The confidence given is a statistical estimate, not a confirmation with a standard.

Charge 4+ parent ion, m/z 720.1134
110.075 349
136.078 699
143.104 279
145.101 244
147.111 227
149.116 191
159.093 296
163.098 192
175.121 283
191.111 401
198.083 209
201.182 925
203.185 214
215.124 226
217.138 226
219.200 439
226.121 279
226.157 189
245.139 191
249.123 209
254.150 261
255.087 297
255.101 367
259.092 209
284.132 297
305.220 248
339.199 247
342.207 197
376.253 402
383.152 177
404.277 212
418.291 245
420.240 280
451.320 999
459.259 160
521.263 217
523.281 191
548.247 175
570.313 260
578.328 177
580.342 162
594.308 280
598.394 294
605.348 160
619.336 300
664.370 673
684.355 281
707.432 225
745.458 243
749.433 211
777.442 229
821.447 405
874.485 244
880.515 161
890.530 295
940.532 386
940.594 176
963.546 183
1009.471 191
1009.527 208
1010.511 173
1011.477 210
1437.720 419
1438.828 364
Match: [+304.2054]-AM[+15.9949]ALNMGMLASYDQSVEFFK[+304.2054]
Reliability: favoured
Lower-ranked matches: [+304.2054]-AMALNM[+15.9949]GMLASYDQSVEFFK[+304.2054] [outside chance]
The doubt is over which residue is modified.
Peak assignments under the best match:
110.075 349 ?
136.078 699 imm Y
143.104 279 ?
145.101 244 ?
147.111 227 ?
149.116 191 ?
159.093 296 ?
163.098 192 ?
175.121 283 ?
191.111 401 ?
198.083 209 ?
201.182 925 ?
203.185 214 ?
215.124 226 ?
217.138 226 ?
219.200 439 ?
226.121 279 ?
226.157 189 ?
245.139 191 ?
249.123 209 ?
254.150 261 ?
255.087 297 ?
255.101 367 ?
259.092 209 ?
284.132 297 ?
305.220 248 ?
339.199 247 ?
342.207 197 ?
376.253 402 b1
383.152 177 ?
404.277 212 ?
418.291 245 ?
420.240 280 ?
451.320 999 y1
459.259 160 ?
521.263 217 ?
523.281 191 b2
548.247 175 ?
570.313 260 ?
578.328 177 ?
580.342 162 ?
594.308 280 ?
598.394 294 y2
605.348 160 ?
619.336 300 ?
664.370 673 ?
684.355 281 ?
707.432 225 ?
745.458 243 y3
749.433 211 ?
777.442 229 ?
821.447 405 b5
874.485 244 y4
880.515 161 ?
890.530 295 ?
940.532 386 ?
940.594 176 ?
963.546 183 ?
1009.471 191 ?
1009.527 208 b7
1010.511 173 ?
1011.477 210 ?
1437.720 419 ?
1438.828 364 ?

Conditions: Material from Arachis hypogaea was analysed. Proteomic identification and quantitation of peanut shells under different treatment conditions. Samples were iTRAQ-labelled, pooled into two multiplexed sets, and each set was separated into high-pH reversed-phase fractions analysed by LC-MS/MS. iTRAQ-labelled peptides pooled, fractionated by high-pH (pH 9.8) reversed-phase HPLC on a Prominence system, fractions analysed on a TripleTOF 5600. Sample details: run type: fraction series; material: shell; extract: high-pH reversed-phase peptide fraction; itraq channels: mixed treatment conditions. Enzyme used for proteolysis: trypsin. Data were collected on TripleTOF 5600.